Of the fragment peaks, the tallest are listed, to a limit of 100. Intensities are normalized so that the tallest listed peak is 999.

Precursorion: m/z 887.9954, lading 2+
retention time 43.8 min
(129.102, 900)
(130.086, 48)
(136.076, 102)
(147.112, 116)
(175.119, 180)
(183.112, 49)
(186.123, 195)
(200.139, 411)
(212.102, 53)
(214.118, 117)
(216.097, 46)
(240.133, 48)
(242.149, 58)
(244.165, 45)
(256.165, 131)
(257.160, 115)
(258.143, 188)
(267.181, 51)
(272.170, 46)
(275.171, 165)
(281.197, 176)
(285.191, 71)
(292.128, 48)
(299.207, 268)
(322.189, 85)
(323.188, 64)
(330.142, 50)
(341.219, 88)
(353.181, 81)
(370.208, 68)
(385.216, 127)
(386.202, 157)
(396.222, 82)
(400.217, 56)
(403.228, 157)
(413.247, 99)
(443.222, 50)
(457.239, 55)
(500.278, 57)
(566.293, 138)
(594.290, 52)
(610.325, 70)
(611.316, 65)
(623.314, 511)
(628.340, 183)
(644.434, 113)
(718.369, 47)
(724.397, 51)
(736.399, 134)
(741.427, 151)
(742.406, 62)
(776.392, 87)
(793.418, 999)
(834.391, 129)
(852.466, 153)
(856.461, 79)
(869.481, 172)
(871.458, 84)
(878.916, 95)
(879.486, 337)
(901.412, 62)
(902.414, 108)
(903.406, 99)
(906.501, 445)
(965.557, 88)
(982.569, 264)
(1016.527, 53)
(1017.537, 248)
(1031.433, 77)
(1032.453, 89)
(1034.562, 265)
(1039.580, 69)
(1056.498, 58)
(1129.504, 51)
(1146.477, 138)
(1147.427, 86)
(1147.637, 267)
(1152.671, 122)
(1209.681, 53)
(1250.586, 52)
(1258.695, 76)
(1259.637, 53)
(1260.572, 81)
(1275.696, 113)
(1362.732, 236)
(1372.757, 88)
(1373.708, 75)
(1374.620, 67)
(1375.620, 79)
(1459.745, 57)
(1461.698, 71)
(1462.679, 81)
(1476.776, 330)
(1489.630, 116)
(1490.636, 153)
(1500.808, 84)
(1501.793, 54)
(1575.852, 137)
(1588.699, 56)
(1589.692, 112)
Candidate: AKVNSQLQIGLGYQQK
Estimated probability: 99%
PTMs: none | Molecular formula: C78H131N23O24 | Precursor error: +1.4 ppm | Bond coverage: 15 of 15 | Protein match: Voltage-dependent anion-selective channel protein 3 (100120516, A0A7M7GKF6)
Fragment annotation:
y1 +K: 147.112
y2 +Q: 275.171
y3 +Q: 403.228
y4 +Y: 566.293
y5 +G: 623.314
y6 +L: 736.399
y7 +G: 793.418
y8 +I: 906.501
y9 +Q: 1034.562
y10 +L: 1147.637
y11 +Q: 1275.696
y12 +S: 1362.732
y13 +N: 1476.776
y14 +V: 1575.852
y15²⁺ +K: 852.466
b2 +AK: 200.139
b3 +V: 299.207
b4 +N: 413.247
b5 +S: 500.278
b6 +Q: 628.340
b7 +L: 741.427
b8 +Q: 869.481
b9 +I: 982.569
b10 +G: 1039.580
b11 +L: 1152.671
b12 +G: 1209.681
b13 +Y: 1372.757
b14 +Q: 1500.808
y1-H2O: 129.102
y1-NH3: 130.086
y2-H2O: 257.160
y2-NH3: 258.143
y3-H2O: 385.216
y3-NH3: 386.202
y7-NH3: 776.392
y9-NH3: 1017.537
y13-NH3: 1459.745
b2-NH3: 183.112
b3-H2O: 281.197
b4-NH3: 396.222
b6-H2O: 610.325
b6-NH3: 611.316
b7-NH3: 724.397
b14-NH3²⁺: 742.406
parent-NH3²⁺: 879.486
internal VN-CO: 186.123
internal VN: 214.118
internal SQ: 216.097
internal QL: 242.149
internal YQ: 292.128
internal NSQ: 330.142
internal IGLG: 341.219
internal QLQ: 370.208
internal NSQL: 443.222
internal SQLQ: 457.239
immonium Y: 136.076

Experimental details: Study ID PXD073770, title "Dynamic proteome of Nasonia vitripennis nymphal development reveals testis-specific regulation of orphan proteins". organism=Nasonia vitripennis. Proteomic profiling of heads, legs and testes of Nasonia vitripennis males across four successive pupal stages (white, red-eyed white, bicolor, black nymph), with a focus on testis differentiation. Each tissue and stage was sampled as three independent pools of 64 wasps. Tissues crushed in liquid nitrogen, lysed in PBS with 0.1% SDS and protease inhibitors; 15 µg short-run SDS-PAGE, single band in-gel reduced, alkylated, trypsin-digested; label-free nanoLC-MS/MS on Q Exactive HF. Protein digestion was performed with trypsin. Instrument of acquisition: Q Exactive HF.